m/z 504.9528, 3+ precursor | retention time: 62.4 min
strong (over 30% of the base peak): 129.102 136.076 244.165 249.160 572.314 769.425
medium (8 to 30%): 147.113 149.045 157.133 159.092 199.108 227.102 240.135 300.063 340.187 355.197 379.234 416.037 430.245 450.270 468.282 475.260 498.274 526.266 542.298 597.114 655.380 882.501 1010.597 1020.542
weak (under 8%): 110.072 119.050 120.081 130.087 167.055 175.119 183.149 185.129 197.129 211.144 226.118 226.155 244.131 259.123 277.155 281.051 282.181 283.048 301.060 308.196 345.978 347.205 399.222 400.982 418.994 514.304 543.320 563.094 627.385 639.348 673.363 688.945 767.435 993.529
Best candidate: LYPEKLPELWPK
ID confidence: 99%
Competing matches: none
Molecular formula: C75H113N15O18
Mass error: -1.5 ppm
Share of listed intensity explained: 51%
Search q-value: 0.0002
Annotation: 129.102 [y(1)-H2O]; 130.087 [y(1)-NH3]; 136.076 [Imm-Y]; 147.113 [y(1)]; 159.092 [Imm-W]; 226.155 [y(2)-H2O]; 244.165 [y(2)]; 249.160 [a(2)]; 277.155 [b(2)]; 340.187 [internal LPE]; 355.197 [internal PEK]; 430.245 [y(3)]; 468.282 [internal PEKL]; 526.266 [internal PELW]; 542.298 [b(9)++]; 543.320 [y(4)]; 769.425 [y(6)]; 882.501 [y(7)]; 1010.597 [y(8)]

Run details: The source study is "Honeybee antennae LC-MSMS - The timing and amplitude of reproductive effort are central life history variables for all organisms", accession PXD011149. The sample material stems from Apis mellifera. Nurse bee antennae homogenized in liquid nitrogen, urea/thiourea/CHAPS lysis, trypsin digestion, high pH reversed-phase fractionation into 7 fractions; nano-LC-MS/MS on Q Exactive HF with EASY-nLC 1200; label-free quantification in PEAKS. The enzyme used for digestion was trypsin.